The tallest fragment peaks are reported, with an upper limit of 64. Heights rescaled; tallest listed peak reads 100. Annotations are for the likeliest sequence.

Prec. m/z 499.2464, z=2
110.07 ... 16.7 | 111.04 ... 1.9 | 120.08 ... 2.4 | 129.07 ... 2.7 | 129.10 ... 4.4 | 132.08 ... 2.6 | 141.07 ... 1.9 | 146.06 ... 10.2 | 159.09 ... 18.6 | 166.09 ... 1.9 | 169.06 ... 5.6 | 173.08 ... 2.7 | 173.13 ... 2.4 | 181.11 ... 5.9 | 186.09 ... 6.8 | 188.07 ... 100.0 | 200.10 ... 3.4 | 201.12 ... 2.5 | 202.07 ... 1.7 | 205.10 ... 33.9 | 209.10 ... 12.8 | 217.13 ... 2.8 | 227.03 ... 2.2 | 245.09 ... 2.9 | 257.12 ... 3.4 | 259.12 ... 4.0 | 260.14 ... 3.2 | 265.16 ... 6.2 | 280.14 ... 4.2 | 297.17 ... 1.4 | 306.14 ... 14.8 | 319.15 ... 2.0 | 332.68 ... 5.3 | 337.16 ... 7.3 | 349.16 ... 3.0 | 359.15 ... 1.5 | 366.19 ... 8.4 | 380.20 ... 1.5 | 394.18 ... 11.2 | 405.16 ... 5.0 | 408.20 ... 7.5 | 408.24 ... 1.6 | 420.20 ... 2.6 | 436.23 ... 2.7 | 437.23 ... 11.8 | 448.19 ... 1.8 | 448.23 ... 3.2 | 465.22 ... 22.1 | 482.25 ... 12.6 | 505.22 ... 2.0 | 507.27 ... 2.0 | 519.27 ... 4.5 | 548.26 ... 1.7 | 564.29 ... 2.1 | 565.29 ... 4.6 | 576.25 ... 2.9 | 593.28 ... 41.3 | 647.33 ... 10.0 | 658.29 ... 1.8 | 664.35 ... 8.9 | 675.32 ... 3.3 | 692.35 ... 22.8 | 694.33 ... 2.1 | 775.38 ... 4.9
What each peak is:
593.28 b6
205.10 y1
692.35 b7
465.22 b5
159.09 W immonium
110.07 H immonium
306.14 y2
209.10 internal-AH
437.23 a5
394.18 b4
664.35 a7
366.19 a4
408.20 internal-QAHA
337.16 internal-QAH
186.09 b2
181.11 internal-AH-CO
169.06 b2-NH3
775.38 b8-H2O
565.29 a6
280.14 internal-AHA
257.12 b3
200.10 internal-QA
675.32 b7-NH3
576.25 b6-NH3
436.23 internal-HAQV
201.12 internal-VT
173.13 internal-VT-CO
448.19 b5-NH3
Suggested sequence: GQAHAQVTW
Match confidence: 99%
Formula: C44H64N14O13
Error: +0.5 ppm
Bonds covered: 7 of 8
Protein match: Basement membrane-specific heparan sulfate proteoglycan core protein (HSPG2, P98160)
Order not shown by the fragments: G1-Q2

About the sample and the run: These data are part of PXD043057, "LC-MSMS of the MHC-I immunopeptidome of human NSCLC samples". Sampled organism(s): Homo sapiens. Sample conditions: material: lung tumor tissue; clinical group: non-small cell lung carcinoma; extract: MHC class I immunoprecipitation (W6/32), eluted peptides. Which protease was used? None; the peptides were measured undigested. The measurements were made on orbitrap.